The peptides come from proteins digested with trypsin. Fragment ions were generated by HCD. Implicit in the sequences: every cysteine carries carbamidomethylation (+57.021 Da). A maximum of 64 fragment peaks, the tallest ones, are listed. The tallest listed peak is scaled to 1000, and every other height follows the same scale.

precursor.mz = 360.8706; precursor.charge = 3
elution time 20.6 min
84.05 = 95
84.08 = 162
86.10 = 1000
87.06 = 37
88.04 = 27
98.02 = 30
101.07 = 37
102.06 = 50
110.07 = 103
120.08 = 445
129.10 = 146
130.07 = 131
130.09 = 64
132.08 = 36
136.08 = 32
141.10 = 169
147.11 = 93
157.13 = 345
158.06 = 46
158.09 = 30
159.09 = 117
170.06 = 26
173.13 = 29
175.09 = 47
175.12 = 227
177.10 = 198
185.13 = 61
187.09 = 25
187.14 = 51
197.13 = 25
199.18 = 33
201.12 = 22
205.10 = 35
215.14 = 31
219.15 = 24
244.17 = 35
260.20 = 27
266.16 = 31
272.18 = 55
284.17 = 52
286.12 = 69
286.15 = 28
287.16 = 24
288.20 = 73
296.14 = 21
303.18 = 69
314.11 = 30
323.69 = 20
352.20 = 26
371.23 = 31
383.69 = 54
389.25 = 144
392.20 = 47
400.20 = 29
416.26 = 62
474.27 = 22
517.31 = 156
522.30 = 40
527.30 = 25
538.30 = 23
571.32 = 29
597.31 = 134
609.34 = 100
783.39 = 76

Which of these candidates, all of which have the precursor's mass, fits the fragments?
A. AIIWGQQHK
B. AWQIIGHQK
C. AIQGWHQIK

Answer: A
Matched b and y ion counts: 6 for A, 1 for B and 3 for C.

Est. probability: 99%
What each peak is:
- imm(L/I), 86.10
- a2, 157.13
- imm(K-NH3), 84.08
- y1-H2O, 129.10
- y5, 597.31
- imm(W), 159.09
- imm(H), 110.07
- imm(Q-NH3), 84.05
- y1, 147.11
- y6, 783.39
- y1-NH3, 130.09
- b2, 185.13
- y6-NH3++, 383.69
- y2, 284.17
- y6++, 392.20
- imm(Q), 101.07
- y2-H2O, 266.16